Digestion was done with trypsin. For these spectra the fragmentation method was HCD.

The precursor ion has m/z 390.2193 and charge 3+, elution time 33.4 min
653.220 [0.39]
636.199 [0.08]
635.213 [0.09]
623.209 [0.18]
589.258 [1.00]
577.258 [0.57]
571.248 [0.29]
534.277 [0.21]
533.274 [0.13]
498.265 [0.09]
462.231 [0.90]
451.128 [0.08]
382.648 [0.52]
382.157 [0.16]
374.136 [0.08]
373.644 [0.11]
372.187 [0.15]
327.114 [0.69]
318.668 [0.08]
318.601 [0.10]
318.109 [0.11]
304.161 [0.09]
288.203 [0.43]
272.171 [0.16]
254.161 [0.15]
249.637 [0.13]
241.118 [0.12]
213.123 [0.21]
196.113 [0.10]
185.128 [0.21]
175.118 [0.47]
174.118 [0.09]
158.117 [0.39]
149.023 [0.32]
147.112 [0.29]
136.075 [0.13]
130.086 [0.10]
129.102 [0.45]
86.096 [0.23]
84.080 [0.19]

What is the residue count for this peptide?
Length: 11 residues.

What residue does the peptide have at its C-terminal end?
K, lysine.

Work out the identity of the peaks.
147.112: y1 +K
174.118: y3^2 +TV
254.161: b2 +RP
196.113: b3^2 +H
318.668: b6^2 +ASS
129.102: y1-H2O
130.086: y1-NH3
498.265: y10-NH3^2
84.080: imm(K-NH3)

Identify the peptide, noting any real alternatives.
RPHASSVSTVK (0.99)

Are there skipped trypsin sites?
None.

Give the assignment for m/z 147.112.
Assignment for m/z 147.112: y1, i.e. the last residue (K), charge 1+.

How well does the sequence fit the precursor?
m/z calculated: 390.2193. Resulting error: 0.0 ppm.